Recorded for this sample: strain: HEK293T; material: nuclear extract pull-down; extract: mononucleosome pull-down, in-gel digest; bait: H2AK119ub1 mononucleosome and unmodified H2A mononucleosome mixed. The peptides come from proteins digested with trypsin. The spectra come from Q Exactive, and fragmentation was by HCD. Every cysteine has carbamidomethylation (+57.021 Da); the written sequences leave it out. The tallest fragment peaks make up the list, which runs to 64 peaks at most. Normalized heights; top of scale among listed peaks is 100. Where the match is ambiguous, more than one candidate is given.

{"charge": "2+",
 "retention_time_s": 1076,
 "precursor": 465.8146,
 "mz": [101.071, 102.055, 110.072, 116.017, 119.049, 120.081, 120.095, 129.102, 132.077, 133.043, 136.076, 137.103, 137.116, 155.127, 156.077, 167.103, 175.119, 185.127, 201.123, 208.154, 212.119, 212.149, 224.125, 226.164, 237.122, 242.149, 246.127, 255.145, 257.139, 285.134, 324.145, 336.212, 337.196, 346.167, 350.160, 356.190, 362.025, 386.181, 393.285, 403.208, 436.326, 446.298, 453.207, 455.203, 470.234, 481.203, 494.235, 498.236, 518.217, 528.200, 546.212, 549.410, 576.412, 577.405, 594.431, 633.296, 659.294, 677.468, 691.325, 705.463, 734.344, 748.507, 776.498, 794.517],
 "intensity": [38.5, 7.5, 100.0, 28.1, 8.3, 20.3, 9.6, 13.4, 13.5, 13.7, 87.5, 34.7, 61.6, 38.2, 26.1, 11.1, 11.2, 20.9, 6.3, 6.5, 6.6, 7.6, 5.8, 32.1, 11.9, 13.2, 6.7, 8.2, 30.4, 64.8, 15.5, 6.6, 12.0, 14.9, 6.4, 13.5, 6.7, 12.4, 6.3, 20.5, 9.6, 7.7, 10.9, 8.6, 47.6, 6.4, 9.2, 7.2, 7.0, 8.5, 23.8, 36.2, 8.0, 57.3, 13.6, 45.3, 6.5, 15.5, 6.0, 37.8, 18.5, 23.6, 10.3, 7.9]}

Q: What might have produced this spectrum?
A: R[+10.0083]LLAIQAK[+8.0142]
Confidence in the match: 99%

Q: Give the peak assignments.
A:
- y1-H2O+, 137.12
- b5+, 577.41
- Imm-Q, 101.07
- y1+, 155.13
- b6+, 705.46
- a5+, 549.41
- y2+, 226.16
- a7+, 748.51
- a6+, 677.47
- y3-NH3+, 337.20
- b7+, 776.50
- y3-H2O+, 336.21
- y2-H2O+, 208.15
- b3+, 393.29